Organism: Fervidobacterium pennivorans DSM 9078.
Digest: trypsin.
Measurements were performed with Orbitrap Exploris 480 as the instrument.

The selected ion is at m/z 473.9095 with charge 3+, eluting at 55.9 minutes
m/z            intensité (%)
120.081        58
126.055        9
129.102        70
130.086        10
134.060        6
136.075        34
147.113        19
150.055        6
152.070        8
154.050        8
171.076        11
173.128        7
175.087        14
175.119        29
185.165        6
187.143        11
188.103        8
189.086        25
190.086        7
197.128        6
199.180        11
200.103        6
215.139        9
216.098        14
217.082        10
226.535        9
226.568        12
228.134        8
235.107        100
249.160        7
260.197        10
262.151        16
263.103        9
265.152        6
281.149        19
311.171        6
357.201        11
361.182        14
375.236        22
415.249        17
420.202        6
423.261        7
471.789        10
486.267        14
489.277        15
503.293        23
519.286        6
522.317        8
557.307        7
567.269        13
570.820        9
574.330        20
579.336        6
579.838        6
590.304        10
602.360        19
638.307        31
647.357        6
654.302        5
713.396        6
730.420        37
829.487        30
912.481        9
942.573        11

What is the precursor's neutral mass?
Mass (neutral) 1418.707 Da, computed as (m/z − 1.00728) × 3.

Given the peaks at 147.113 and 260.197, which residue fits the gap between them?
The residue matching the gap of 113.084 is leucine or isoleucine (L/I), residue mass 113.084.

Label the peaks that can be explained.
147.113 [y1 +K], 260.197 [y2 +I], 423.261 [y3 +Y], 912.481 [y7], 217.082 [b2 +SE], 129.102 [y1-H2O], 130.086 [y1-NH3], 189.086 [a2], 120.081 [F immonium], 136.075 [Y immonium]

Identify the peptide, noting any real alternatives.
SEYKDFNLYIK (confidence 0.99)
Looks chimeric with: DFNTLVQIKGER (3+), giving 175.119 [y1], 263.103 [b2], 361.182 [y3], 489.277 [y4], 602.360 [y5], 730.420 [y6], 829.487 [y7], 942.573 [y8]